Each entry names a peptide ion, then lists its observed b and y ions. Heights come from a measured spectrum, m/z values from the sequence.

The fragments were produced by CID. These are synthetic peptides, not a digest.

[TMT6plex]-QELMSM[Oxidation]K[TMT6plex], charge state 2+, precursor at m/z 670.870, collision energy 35
358.229=40 <b1>
376.276=30 <y1>
487.271=100 <b2>
600.355=50 <b3>
610.343=20 <y3>
731.396=40 <b4>
741.384=20 <y4>
818.428=20 <b5>
854.468=40 <y5>
965.463=10 <b6>
983.510=30 <y6>

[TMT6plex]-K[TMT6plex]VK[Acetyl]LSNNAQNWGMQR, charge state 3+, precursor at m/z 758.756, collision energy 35
294.218=6 <b1(2+)>
303.178=4 <y2>
339.163=1 <y5(2+)>
343.752=9 <b2(2+)>
396.185=1 <y6(2+)>
428.805=54 <b3(2+)>
434.218=5 <y3>
460.214=2 <y7(2+)>
485.347=34 <b4(2+)>
491.239=28 <y4>
528.863=18 <b5(2+)>
552.754=3 <y9(2+)>
585.884=33 <b6(2+)>
587.428=19 <b1>
609.775=6 <y10(2+)>
642.906=100 <b7(2+)>
653.291=3 <y11(2+)>
677.319=31 <y5>
678.424=73 <b8(2+)>
686.497=22 <b2>
709.833=11 <y12(2+)>
742.453=43 <b9(2+)>
791.362=55 <y6>
794.886=3 <y13(2+)>
799.475=59 <b10(2+)>
844.420=2 <y14(2+)>
856.602=19 <b3>
892.515=24 <b11(2+)>
919.420=29 <y7>
921.025=27 <b12(2+)>
969.686=14 <b4>
986.546=20 <b13(2+)>
990.457=28 <y8>
1050.575=46 <b14(2+)>
1056.718=7 <b5>
1104.500=16 <y9>
1170.761=5 <b6>
1218.543=9 <y10>
1284.804=2 <b7>
1305.575=16 <y11>
1355.841=3 <b8>
1418.659=8 <y12>
1483.900=1 <b9>
1588.765=3 <y13>
1687.833=2 <y14>

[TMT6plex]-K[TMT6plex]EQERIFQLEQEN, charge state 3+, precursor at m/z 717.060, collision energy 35
358.739=4 <b2(2+)>
390.162=1 <y3>
487.290=4 <b4(2+)>
565.340=6 <b5(2+)>
587.428=45 <b1>
588.804=1 <y9(2+)>
621.882=7 <b6(2+)>
632.289=1 <y5>
695.416=16 <b7(2+)>
759.446=42 <b8(2+)>
760.347=4 <y6>
815.988=39 <b9(2+)>
880.509=100 <b10(2+)>
944.538=63 <b11(2+)>
1009.060=40 <b12(2+)>

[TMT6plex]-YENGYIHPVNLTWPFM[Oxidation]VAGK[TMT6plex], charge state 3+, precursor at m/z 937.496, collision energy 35
375.723=1 <y5(2+)>
376.276=26 <y1>
393.234=3 <b1>
433.297=15 <y2>
497.783=5 <y7(2+)>
504.334=21 <y3>
522.276=4 <b2>
553.777=15 <b7(2+)>
590.823=6 <y8(2+)>
602.303=18 <b8(2+)>
603.403=21 <y4>
636.319=4 <b3>
641.347=3 <y9(2+)>
651.838=22 <b9(2+)>
693.341=12 <b4>
697.889=5 <y10(2+)>
708.859=22 <b10(2+)>
750.438=6 <y5>
754.910=6 <y11(2+)>
765.401=46 <b11(2+)>
804.445=4 <y12(2+)>
815.925=13 <b12(2+)>
852.971=9 <y13(2+)>
856.404=21 <b5>
897.507=19 <y6>
908.965=74 <b13(2+)>
921.500=14 <y14(2+)>
957.491=4 <b14(2+)>
969.488=35 <b6>
978.042=6 <y15(2+)>
994.559=100 <y7>
1031.025=8 <b15(2+)>
1059.574=6 <y16(2+)>
1088.085=5 <y17(2+)>
1104.543=18 <b16(2+)>
1106.547=63 <b7>
1145.106=4 <y18(2+)>
1154.077=10 <b17(2+)>
1180.639=24 <y8>
1189.596=12 <b18(2+)>
1203.600=5 <b8>
1209.628=4 <y19(2+)>
1218.106=15 <b19(2+)>
1281.686=19 <y9>
1302.668=5 <b9>
1394.770=5 <y10>
1416.711=4 <b10>
1508.813=6 <y11>
1529.795=3 <b11>
1630.843=1 <b12>
1704.934=4 <y13>
1816.922=4 <b13>

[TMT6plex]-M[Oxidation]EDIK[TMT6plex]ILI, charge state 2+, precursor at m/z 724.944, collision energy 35
377.206=4 <b1>
414.810=1 <y5(2+)>
506.248=6 <b2>
546.312=12 <b5(2+)>
602.854=36 <b6(2+)>
621.275=56 <b3>
659.396=65 <b7(2+)>
715.528=10 <y4>
734.359=4 <b4>
828.612=100 <y5>
943.639=16 <y6>
1072.682=13 <y7>

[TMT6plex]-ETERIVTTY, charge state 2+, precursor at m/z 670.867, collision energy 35
283.129=6 <y2>
359.213=10 <b1>
373.206=17 <b4(2+)>
384.177=3 <y3>
429.748=7 <b5(2+)>
460.260=5 <b2>
479.282=12 <b6(2+)>
529.806=11 <b7(2+)>
580.330=28 <b8(2+)>
589.303=100 <b3>
745.404=3 <b4>
752.430=17 <y6>
858.488=2 <b5>
881.473=4 <y7>
957.557=9 <b6>
982.520=16 <y8>
1058.604=3 <b7>
1159.652=2 <b8>

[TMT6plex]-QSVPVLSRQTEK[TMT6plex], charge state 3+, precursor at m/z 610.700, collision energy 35
358.229=19 <b1>
367.716=2 <y4(2+)>
376.276=39 <y1>
445.261=21 <b2>
445.766=7 <y5(2+)>
489.283=5 <y6(2+)>
505.318=16 <y2>
544.329=50 <b3>
545.825=17 <y7(2+)>
548.837=36 <b8(2+)>
595.359=12 <y8(2+)>
606.366=2 <y3>
641.382=4 <b4>
643.885=68 <y9(2+)>
663.391=4 <b10(2+)>
693.419=17 <y10(2+)>
727.912=33 <b11(2+)>
734.425=25 <y4>
736.935=100 <y11(2+)>
740.450=34 <b5>
853.534=16 <b6>
890.526=1 <y5>
940.567=4 <b7>
977.558=2 <y6>
1090.642=2 <y7>
1096.668=1 <b8>
1286.763=7 <y9>

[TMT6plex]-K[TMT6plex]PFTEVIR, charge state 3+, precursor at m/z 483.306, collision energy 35
175.119=16 <y1>
288.203=1 <y2>
294.218=57 <b1(2+)>
342.744=1 <b2(2+)>
387.271=19 <y3>
416.278=5 <b3(2+)>
431.245=8 <y7(2+)>
466.802=10 <b4(2+)>
516.314=5 <y4>
531.323=59 <b5(2+)>
580.858=100 <b6(2+)>
587.428=16 <b1>
617.362=12 <y5>
637.400=51 <b7(2+)>
764.430=5 <y6>
861.483=46 <y7>
1160.708=2 <b6>

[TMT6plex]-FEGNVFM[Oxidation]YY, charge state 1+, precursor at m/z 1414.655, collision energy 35
506.281=15 <b2>
563.303=5 <b3>
677.346=34 <b4>
776.414=57 <b5>
923.482=62 <b6>
1038.424=2 <y8>
1070.518=37 <b7>
1233.581=100 <b8>

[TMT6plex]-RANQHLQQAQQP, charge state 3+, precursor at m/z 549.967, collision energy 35
244.129=12 <y2>
475.246=1 <y8(2+)>
539.275=1 <y9(2+)>
603.339=2 <b8(2+)>
638.857=7 <b9(2+)>
702.887=100 <b10(2+)>

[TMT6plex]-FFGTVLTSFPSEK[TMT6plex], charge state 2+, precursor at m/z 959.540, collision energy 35
376.276=28 <y1>
377.239=18 <b1>
505.318=8 <y2>
524.307=13 <b2>
581.328=10 <b3>
592.350=4 <y3>
682.376=27 <b4>
689.403=100 <y4>
781.445=46 <b5>
836.472=33 <y5>
894.529=45 <b6>
923.504=41 <y6>
995.576=28 <b7>
1024.551=48 <y7>
1082.608=18 <b8>
1137.635=49 <y8>
1229.677=13 <b9>
1236.704=19 <y9>
1326.729=3 <b10>
1337.751=8 <y10>
1394.773=18 <y11>
1413.762=3 <b11>
1541.841=16 <y12>
1542.804=30 <b12>

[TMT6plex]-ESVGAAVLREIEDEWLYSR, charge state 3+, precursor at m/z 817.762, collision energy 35
359.213=6 <b1>
425.214=3 <y3>
427.214=1 <y6(2+)>
446.245=5 <b2>
538.298=3 <y4>
545.313=6 <b3>
549.249=1 <y8(2+)>
556.835=12 <b9(2+)>
602.335=8 <b4>
605.791=1 <y9(2+)>
621.356=11 <b10(2+)>
670.312=2 <y10(2+)>
673.372=10 <b5>
677.898=5 <b11(2+)>
724.378=26 <y5>
742.420=30 <b12(2+)>
744.409=21 <b6>
748.362=11 <y11(2+)>
799.933=100 <b13(2+)>
804.904=5 <y12(2+)>
843.477=14 <b7>
853.420=52 <y6>
854.439=28 <y13(2+)>
864.454=40 <b14(2+)>
889.957=5 <y14(2+)>
925.476=4 <y15(2+)>
953.987=7 <y16(2+)>
956.561=9 <b8>
957.494=23 <b15(2+)>
968.447=19 <y7>
1003.521=8 <y17(2+)>
1014.036=27 <b16(2+)>
1047.037=21 <y18(2+)>
1095.568=10 <b17(2+)>
1097.490=10 <y8>
1112.662=10 <b9>
1139.084=9 <b18(2+)>
1210.574=5 <y9>
1241.705=1 <b10>
1339.616=5 <y10>